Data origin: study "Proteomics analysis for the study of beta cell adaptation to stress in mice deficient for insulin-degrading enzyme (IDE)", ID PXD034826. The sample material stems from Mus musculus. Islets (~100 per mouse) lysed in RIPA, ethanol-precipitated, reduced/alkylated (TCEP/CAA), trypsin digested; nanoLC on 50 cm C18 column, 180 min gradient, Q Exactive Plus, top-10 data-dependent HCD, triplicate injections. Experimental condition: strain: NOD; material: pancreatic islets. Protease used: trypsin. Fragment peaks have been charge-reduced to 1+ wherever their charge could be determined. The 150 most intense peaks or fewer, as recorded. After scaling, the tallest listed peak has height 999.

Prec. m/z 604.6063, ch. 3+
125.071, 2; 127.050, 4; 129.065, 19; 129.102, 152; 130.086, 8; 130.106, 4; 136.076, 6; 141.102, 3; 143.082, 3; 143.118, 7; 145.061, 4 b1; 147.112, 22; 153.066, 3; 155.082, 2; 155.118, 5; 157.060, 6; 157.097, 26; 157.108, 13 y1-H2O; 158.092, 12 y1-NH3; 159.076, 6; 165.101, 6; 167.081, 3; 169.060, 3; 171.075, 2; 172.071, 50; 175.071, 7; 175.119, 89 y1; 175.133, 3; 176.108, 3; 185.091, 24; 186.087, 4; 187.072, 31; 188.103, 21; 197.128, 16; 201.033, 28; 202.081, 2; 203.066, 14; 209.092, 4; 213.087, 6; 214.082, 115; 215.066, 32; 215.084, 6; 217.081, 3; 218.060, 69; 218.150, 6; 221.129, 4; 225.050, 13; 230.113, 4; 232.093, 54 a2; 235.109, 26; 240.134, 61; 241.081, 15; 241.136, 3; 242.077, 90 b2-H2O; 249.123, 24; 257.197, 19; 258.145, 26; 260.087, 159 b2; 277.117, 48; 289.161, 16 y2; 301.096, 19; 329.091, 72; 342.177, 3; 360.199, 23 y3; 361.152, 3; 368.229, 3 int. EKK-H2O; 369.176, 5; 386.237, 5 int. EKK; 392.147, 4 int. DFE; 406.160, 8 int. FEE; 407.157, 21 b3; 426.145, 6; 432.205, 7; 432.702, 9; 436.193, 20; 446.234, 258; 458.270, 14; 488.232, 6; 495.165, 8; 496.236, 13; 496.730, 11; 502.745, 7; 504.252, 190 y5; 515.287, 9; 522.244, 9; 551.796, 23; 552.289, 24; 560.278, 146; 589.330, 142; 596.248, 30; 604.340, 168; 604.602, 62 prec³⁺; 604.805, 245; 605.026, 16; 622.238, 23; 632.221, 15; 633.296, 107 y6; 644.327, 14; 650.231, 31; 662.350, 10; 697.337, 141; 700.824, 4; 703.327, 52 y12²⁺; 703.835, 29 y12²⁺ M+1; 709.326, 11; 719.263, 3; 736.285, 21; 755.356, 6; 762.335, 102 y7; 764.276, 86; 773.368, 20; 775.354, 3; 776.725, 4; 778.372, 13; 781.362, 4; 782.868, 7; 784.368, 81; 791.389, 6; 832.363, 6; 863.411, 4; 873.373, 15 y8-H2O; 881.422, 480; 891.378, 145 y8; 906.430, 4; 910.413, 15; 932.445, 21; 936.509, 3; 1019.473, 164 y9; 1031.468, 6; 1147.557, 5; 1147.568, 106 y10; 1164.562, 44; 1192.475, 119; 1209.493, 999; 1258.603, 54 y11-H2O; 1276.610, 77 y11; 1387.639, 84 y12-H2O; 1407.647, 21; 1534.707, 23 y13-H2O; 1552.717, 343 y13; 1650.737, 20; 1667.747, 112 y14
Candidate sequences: {"[+57.0215]-SDFEEKKEEEGSANR": "good, 85%"}
Modified residues: carbamidomethylation on the N-terminus | Molecular formula: C73H114N22O32 | Calculated mass: 1810.7969 Da | Share of listed intensity explained: 32% | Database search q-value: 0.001 | Residues the ladder does not order: G11-S12